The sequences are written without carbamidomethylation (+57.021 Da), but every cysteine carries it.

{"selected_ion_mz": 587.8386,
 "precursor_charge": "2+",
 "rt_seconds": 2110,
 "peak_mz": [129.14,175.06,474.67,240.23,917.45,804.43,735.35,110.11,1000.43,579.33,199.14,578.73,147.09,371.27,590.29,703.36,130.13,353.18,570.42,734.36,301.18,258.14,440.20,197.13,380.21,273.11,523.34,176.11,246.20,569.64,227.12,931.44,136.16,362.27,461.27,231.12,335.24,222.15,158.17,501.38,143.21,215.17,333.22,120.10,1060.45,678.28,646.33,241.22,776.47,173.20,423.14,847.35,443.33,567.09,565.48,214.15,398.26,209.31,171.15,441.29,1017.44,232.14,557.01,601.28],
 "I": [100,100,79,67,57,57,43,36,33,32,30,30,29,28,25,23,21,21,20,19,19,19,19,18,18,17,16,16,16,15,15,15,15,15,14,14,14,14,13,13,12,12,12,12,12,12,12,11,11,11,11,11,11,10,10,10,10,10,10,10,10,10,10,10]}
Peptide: EKLTIEQSVK [99%]
Theoretical neutral mass: 1173.6605 Da
Share of listed intensity explained: 36%
Bond coverage: 9 of 9
Ions assigned: 147.09 is y1, 246.20 is y2, 333.22 is y3, 461.27 is y4, 590.29 is y5, 703.36 is y6, 804.43 is y7, 917.45 is y8, 523.34 is y9^2, 258.14 is b2, 371.27 is b3, 129.14 is y1-18, 240.23 is b2-18, 353.18 is b3-18, 578.73 is parent-18^2

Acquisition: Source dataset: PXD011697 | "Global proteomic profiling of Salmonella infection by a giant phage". The biological material was derived from Salmonella phage SPN3US. Experimental condition: material: cells; medium: M9CA medium with glucose. Protein digestion was performed with trypsin. Mass spectrometer used: Orbitrap Fusion Lumos. The fragment scans are low resolution (about ±0.5 m/z).